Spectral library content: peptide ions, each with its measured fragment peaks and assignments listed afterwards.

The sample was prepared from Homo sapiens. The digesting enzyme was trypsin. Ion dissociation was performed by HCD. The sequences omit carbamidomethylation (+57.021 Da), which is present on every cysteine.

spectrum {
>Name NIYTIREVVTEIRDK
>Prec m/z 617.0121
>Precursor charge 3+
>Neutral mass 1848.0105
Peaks
141.102 <8>
155.118 <6>
165.102 <4>
169.097 <7>
183.113 <7>
186.123 <6>
190.082 <8>
200.139 <56> "a2+"
207.113 <7>
228.134 <12> "b2+"
276.134 <5>
301.114 <10>
429.244 <4>
531.325 <9> "y4+"
621.283 <5>
647.352 <6>
660.367 <4> "y5+"
679.395 <5> "y11++"
690.297 <6>
720.349 <5>
729.917 <20> "y12++"
735.376 <4>
738.399 <5>
747.403 <14>
760.421 <4>
761.327 <8>
761.422 <11>
802.445 <7> "y13-H2O++"
802.941 <11> "y13-NH3++"
803.474 <36>
806.450 <4>
811.449 <100> "y13++"
846.430 <7>
860.486 <8> "y7+"
872.984 <13>
874.420 <17>
931.545 <7>
934.483 <10>
989.545 <4> "b8+"
1091.578 <4>
}
ID confidence: 0.99

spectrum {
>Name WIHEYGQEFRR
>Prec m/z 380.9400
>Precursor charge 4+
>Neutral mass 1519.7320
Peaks
110.071 <22> "Imm-H"
120.081 <5> "Imm-F"
130.065 <4>
132.081 <26>
136.076 <17> "Imm-Y"
144.081 <7>
159.091 <21> "Imm-W"
166.061 <10>
170.060 <100>
175.119 <15> "y1+"
196.608 <10>
217.137 <5>
234.123 <6>
239.647 <26> "y3++"
247.107 <8>
251.150 <14> "internal-IH"
265.118 <5>
267.107 <5> "internal-HE"
376.683 <7> "precursor-NH3++++"
376.932 <5> "precursor-NH3++++ isotope"
388.195 <5> "y6-NH3++"
392.207 <4>
395.856 <6>
396.708 <38> "y6++"
407.863 <65> "y9+++"
417.245 <6>
420.201 <5>
445.557 <17> "y10+++"
458.217 <23>
461.263 <6> "y3-NH3+"
478.239 <43> "y7++"
503.284 <4>
518.270 <6>
533.756 <14> "y8-H2O++"
542.761 <60> "y8++"
547.299 <5>
590.303 <7> "y4-NH3+"
611.290 <14> "y9++"
650.349 <5>
775.383 <6> "y6-NH3+"
}
ID confidence: 0.99